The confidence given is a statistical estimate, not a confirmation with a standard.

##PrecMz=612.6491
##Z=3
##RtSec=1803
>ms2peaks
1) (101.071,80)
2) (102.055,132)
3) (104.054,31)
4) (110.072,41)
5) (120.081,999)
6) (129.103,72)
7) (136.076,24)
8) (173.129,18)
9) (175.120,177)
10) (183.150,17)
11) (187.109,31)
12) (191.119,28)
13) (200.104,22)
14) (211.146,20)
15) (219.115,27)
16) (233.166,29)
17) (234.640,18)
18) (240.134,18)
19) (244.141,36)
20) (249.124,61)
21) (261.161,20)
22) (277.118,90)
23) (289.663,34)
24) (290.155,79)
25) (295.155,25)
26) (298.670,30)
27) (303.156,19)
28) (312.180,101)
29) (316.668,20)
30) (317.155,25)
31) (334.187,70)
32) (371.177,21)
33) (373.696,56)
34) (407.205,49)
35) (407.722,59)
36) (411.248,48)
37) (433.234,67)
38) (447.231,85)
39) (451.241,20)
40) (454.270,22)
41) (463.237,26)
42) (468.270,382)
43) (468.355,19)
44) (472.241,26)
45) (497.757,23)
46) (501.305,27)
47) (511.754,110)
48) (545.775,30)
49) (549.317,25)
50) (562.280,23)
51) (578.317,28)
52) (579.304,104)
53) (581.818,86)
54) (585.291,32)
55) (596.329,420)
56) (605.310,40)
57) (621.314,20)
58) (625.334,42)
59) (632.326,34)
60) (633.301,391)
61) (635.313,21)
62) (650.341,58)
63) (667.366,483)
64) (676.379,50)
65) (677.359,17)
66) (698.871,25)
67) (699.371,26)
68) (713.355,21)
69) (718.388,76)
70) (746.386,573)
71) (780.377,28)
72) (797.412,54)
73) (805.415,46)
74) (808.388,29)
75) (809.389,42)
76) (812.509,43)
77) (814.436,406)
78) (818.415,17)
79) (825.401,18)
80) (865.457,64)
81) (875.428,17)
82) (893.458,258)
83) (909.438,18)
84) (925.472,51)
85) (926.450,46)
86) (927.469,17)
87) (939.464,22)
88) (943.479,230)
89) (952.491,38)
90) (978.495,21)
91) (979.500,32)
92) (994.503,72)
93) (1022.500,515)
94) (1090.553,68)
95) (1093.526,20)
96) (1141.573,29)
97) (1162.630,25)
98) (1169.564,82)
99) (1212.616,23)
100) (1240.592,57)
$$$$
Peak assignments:
101.071 → imm(Q)
102.055 → imm(E)
110.072 → imm(H)
120.081 → imm(F)
136.076 → imm(Y)
175.120 → y1+
191.119 → int(FA-CO)
200.104 → int(AQ)
219.115 → int(FA)
233.166 → int(LF-CO)
234.640 → y4++
244.141 → b2+
249.124 → int(FE-CO)
261.161 → int(LF)
277.118 → int(FE)
290.155 → y5-NH3++
295.155 → y2-NH3+
298.670 → y5++
312.180 → y2+
317.155 → b5++
334.187 → y6++
373.696 → b6++
407.205 → b3+
407.722 → y7++
411.248 → y3+
447.231 → b7++
451.241 → y4-NH3+
463.237 → y8-H2O++
468.270 → y4+
472.241 → y8++
511.754 → b8++
545.775 → y9++
579.304 → y5-NH3+
585.291 → b9++
596.329 → y5+
605.310 → a5+
633.301 → b5+
650.341 → y6-NH3+
667.366 → y6+
718.388 → a6+
746.386 → b6+
797.412 → y7-NH3+
814.436 → y7+
865.457 → a7+
893.458 → b7+
925.472 → y8-H2O+
926.450 → y8-NH3+
943.479 → y8+
994.503 → a8+
1022.500 → b8+
1090.553 → y9+
1141.573 → a9+
1169.564 → b9+
Proposed peptide: SRYPELFEFAQGVHR
Match probability: 0.99
Other contenders: none
Molecular formula: C84H122N24O23
Calculated mass: 1834.9115 Da
Precursor mass error: +7.6 ppm
Backbone bonds with an ion: 12 of 14
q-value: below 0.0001
Species: Nitratidesulfovibrio vulgaris
Measured neutral mass: 1834.925 Da
Order taken from the database: S1-R2, P4-E5

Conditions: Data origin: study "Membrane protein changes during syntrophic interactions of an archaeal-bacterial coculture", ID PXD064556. The study's record names Nitratidesulfovibrio vulgaris str. Hildenborough and Methanococcus maripaludis S2. The study examines how membrane proteins change when the methanogenic archaeon Methanococcus maripaludis grows in syntrophic coculture with the bacterium Desulfovibrio vulgaris. Monocultures of each partner and cocultures were grown anaerobically in CCMA medium to stationary phase, in 5 biological replicates each, and analysed by label-free proteomics. Conditions of this sample: material: whole cells; medium: CCMA medium, anaerobic, 37 °C; time: stationary phase. Digest: trypsin. Acquired on Orbitrap Exploris 480 with HCD.